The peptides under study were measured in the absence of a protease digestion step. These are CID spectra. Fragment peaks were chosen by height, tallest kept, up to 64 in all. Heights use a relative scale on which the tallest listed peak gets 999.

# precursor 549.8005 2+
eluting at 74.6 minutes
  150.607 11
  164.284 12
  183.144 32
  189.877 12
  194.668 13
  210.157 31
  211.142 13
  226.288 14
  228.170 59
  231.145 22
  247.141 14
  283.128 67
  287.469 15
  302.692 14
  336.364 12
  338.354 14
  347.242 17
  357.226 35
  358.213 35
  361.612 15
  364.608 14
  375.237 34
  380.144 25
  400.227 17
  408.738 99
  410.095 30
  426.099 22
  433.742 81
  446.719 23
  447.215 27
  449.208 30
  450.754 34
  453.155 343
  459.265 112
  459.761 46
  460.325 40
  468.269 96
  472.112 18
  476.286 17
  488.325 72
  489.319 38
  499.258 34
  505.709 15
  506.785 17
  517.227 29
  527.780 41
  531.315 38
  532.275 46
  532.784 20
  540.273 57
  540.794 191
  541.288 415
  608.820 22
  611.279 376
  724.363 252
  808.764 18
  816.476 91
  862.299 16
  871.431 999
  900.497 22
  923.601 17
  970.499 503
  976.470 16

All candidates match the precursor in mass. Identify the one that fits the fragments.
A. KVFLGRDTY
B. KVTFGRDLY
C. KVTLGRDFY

A, which is KVFLGRDTY. b and y ions matched in the spectrum: 11 for A, 5 for B and 4 for C.

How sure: 99%
Assignments: y7 at 871.43, y8 at 970.50, parent-17^2 at 541.29, y5 at 611.28, y6 at 724.36, parent-18^2 at 540.79, b8^2 at 459.27, b7^2 at 408.74, b7 at 816.48, b4 at 488.33, y2 at 283.13, b2 at 228.17, a4 at 460.33, b3-18 at 357.23, b3-17 at 358.21, b3 at 375.24, b8-17^2 at 450.75, b2-18 at 210.16, y3-18 at 380.14, b8-17 at 900.50, b7-17^2 at 400.23, a3 at 347.24, b2-17 at 211.14